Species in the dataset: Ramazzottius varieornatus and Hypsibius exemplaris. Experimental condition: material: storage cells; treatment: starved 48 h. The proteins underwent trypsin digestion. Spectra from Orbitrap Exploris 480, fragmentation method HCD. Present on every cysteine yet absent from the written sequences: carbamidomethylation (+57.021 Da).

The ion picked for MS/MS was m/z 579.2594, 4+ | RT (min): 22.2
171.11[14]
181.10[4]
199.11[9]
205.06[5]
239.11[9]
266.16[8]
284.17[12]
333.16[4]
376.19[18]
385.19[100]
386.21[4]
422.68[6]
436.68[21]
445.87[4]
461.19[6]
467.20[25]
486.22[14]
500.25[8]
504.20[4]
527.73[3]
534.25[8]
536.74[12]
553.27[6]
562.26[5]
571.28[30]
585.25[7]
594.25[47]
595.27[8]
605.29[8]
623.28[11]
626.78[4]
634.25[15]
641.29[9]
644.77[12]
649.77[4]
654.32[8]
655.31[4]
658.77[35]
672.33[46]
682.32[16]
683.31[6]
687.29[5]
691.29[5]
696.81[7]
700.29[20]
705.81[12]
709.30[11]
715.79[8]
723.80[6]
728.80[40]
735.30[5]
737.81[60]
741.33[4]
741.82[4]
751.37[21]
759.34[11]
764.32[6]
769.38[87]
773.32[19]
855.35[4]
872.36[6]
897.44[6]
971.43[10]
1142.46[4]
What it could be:
1. M(ox)GKGEDTHVTDETGAPTADTHK 0.99
Modified residues: oxidation on M1
Elemental formula: C93H148N28O39S
Mass error: -4.1 ppm
Backbone bonds with an ion: 16 of 21
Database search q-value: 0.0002
From protein: Uncharacterized protein (RvY_16112, A0A1D1VYP7)
Position in protein: 134-155
Species: Ramazzottius varieornatus
Observed mass: 2313.008 Da
Peak labels: internal-PT-CO (171.11); internal-PT-H2O (181.10); internal-PT (199.11); b2 (205.06); internal-TH (239.11); y2-H2O (266.16); y2 (284.17); b3 (333.16); y7-H2O++ (376.19); y7++ (385.19); b8++ (436.68); b9++ (486.22); y4 (500.25); b10-H2O++ (527.73); b10++ (536.74); y5-H2O (553.27); y5 (571.28); b11-H2O++ (585.25); b11++ (594.25); internal-PTADTH (623.28); b6 (634.25); b12-H2O++ (649.77); y6-H2O (654.32); y6-NH3 (655.31); b12++ (658.77); y6 (672.33); b13-H2O++ (700.29); b13++ (709.30); b14-H2O++ (728.80); b7 (735.30); b14++ (737.81); y7-H2O (751.37); b15-H2O++ (764.32); y7 (769.38); b15++ (773.32); b8 (872.36); y9 (897.44); b9 (971.43)